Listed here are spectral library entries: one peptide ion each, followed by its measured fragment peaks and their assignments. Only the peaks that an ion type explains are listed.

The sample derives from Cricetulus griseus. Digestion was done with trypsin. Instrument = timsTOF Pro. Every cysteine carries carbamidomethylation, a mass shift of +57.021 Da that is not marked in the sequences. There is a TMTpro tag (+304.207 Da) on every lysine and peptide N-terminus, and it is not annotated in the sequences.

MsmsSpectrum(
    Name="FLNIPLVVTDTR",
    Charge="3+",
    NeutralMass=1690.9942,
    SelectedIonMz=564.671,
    msms=[(120.081, 652, "immonium F"), (276.166, 175, "y2"), (305.212, 91, "tag ion"), (424.288, 259, "a1"), (452.282, 476, "b1"), (492.238, 60, "y4"), (547.359, 74, "b2-H2O"), (591.309, 166, "y5"), (651.413, 109, "a3"), (673.355, 37, "y6-NH3"), (679.408, 999, "b3"), (690.376, 245, "y6"), (792.495, 110, "b4"), (803.463, 163, "y7"), (900.519, 706, "y8")]
)
Confidence: 0.99